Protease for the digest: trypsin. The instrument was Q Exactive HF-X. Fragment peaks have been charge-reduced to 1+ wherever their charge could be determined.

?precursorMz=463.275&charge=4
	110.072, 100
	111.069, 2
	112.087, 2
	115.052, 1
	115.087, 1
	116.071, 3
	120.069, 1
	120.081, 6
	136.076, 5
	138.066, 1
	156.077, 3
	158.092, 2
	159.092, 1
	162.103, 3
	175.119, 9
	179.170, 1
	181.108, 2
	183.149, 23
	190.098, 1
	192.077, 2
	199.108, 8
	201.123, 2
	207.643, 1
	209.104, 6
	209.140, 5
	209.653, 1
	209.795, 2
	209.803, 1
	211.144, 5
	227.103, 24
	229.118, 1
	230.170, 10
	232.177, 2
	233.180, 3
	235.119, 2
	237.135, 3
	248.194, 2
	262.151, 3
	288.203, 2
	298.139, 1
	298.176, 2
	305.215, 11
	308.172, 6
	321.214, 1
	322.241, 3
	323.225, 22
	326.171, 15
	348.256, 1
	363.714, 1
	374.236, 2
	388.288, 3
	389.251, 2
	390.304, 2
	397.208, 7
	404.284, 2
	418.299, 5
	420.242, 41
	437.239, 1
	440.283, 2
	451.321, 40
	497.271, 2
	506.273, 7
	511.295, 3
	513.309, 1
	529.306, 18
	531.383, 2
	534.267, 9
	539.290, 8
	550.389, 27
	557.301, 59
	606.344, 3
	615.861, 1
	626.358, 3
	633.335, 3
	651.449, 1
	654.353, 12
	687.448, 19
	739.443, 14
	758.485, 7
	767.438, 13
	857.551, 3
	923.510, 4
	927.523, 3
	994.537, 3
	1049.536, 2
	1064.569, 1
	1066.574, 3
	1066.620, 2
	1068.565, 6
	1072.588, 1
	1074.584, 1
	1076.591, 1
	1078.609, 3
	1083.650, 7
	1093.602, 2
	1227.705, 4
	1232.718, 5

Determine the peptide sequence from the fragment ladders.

Precursor at m/z 463.275 and 4+, hence neutral mass 1849.071 Da.

Series: y; read from: C-terminus; start: water plus a proton (19.018):
y1 451.321: +432.303 = K(+304.21)
y2 550.389: +99.068 = V
y3 687.448: +137.059 = H
y4 758.485: +71.037 = A
y5 857.551: +99.066 = V
y7 1083.650: +226.099 = a gap (could be E + P, in either order)
Intact peptide (MH+) less the final y ion: 766.43 = a stretch that the mass alone does not identify

In the b series, reading runs from the N-terminus and begins at a proton (1.007):
b1 420.242: +419.235 = D with the terminal +304.21
b2 557.301: +137.059 = H
b3 654.353: +97.052 = P
b4 767.438: +113.085 = L/I

Result: [+304.2071]-DHPL[gap 226.099]VAHVK[+304.2071], incomplete where a mass is shown. Read L as L or I.

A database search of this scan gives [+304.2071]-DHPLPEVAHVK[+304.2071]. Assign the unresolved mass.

The gap of 226.099 is PE, calculated 226.095.
Its calculated mass is 1849.071 Da, and the precursor gives 1849.071.

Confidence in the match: 99%
What each peak is:
- 451.321: y1
- 550.389: y2
- 687.448: y3
- 758.485: y4
- 857.551: y5
- 1083.650: y7
- 420.242: b1
- 557.301: b2
- 654.353: b3
- 767.438: b4
- 497.271: b6++
- 1066.620: y7-NH3
- 539.290: b2-H2O
- 1074.584: b7-H2O
- 529.306: a2
- 626.358: a3
- 739.443: a4
- 181.108: int(AH-CO)
- 183.149: int(PL-CO)
- 199.108: int(PE-CO)
- 201.123: int(EV-CO)
- 209.104: int(AH)
- 209.140: int(HV-CO)
- 211.144: int(PL)
- 227.103: int(PE)
- 229.118: int(EV)
- 235.119: int(HP)
- 237.135: int(HV)
- 308.172: int(VAH)
- 326.171: int(PEV)
- 397.208: int(PEVA)
- 437.239: int(PLPE)
- 534.267: int(PEVAH)
- 633.335: int(PEVAHV)
- 110.072: imm H
- 305.215: whole tag